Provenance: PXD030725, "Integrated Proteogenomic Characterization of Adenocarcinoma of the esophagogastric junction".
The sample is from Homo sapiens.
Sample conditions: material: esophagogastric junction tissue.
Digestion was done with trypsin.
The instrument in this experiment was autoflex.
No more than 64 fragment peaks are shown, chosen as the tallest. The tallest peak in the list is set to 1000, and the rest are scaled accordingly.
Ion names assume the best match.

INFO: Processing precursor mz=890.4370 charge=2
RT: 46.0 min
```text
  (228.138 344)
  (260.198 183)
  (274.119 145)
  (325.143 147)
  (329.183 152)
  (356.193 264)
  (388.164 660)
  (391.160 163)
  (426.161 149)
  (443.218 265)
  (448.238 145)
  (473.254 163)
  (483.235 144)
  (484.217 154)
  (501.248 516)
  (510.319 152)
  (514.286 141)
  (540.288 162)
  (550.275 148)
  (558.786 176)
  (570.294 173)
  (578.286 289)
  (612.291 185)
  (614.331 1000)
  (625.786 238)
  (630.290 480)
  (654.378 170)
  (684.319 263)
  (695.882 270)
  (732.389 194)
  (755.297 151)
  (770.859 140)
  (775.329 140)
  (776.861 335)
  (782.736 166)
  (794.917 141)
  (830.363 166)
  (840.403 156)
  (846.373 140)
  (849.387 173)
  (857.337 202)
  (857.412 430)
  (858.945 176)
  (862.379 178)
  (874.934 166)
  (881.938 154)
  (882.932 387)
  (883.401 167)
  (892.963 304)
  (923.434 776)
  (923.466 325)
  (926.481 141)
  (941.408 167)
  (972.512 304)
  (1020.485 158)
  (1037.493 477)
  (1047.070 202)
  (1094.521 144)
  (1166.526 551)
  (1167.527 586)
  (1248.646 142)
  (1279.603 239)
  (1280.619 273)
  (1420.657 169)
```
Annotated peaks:
578.286  y_5
923.434  y_8 +PTF
1037.493  y_9 +N
1166.526  y_10 +E
1279.603  y_11 +I
776.861  y_13^2+ +C[Carbamidomethyl]L
228.138  b_2 +IN
388.164  b_3 +C[Carbamidomethyl]
501.248  b_4 +L
614.331  b_5 +I
857.412  b_7 +EN
483.235  b_4-H2O
484.217  b_4-NH3
840.403  b_7-NH3
473.254  a_4
1167.527  y_10 isotope
Ranking:
- INC[Carbamidomethyl]LIENPTFDSQTK: 0.99
Modified residues: carbamidomethylation on C3; Formula: C76H122N20O27S; Monoisotopic mass: 1778.8509 Da; Error: +4.8 ppm; Bonds covered: 7 of 14; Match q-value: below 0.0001; Protein match: DNA topoisomerase 2-beta (TOP2B, Q02880); Measured neutral mass: 1778.859 Da; Termini: one end was not made by the enzyme; Order taken from the database: I1-N2, P8-F10, D11-K15